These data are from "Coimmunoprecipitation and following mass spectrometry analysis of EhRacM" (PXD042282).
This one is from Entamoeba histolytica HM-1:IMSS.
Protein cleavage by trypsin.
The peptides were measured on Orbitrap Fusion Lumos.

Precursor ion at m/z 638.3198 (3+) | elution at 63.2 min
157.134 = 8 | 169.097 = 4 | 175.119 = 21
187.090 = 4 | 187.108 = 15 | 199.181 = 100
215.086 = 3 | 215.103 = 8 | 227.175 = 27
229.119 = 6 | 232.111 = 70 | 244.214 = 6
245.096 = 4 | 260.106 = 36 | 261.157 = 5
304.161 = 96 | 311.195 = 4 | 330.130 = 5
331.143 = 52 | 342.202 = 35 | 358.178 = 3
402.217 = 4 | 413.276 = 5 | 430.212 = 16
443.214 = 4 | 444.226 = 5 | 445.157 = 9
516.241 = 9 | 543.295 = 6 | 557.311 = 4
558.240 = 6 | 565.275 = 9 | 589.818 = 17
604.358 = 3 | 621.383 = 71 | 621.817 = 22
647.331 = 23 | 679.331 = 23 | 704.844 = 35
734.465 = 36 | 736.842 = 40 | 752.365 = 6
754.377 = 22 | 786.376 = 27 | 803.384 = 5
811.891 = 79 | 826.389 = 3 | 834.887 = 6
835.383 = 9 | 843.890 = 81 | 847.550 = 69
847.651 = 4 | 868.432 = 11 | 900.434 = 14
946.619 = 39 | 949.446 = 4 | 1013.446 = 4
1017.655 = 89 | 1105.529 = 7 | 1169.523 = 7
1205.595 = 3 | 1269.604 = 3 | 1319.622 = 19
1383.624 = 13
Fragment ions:
175.119  y1
304.161  y2
516.241  y4
565.275  y9^2
621.817  y10^2
679.331  y11^2
736.842  y12^2
786.376  y13^2
843.890  y14^2
900.434  y15^2
227.175  b2
342.202  b3
752.365  y6-17
1013.446  y8-17
589.818  y10-64^2
647.331  y11-64^2
704.844  y12-64^2
754.377  y13-64^2
811.891  y14-64^2
834.887  y14-18^2
835.383  y14-17^2
868.432  y15-64^2
199.181  a2
330.130  internal-DVD
443.214  internal-LDVD
445.157  internal-DVDD
Best match: LLDVDDIVNM(ox)PRPDER (confidence 99%)
Precursor mass error: +0.8 ppm
Intensity explained: 53%
Backbone bonds with an ion: 10 of 15
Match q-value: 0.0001
Measured neutral mass: 1911.938 Da
Apparently also in the isolation window: C(cam)VAVLLPHVIR (2+), giving b2 260.106, b3 331.143, b4 430.212, b5 543.295, y5 621.383, y6 734.465, y7 847.550, y8 946.619, y9 1017.655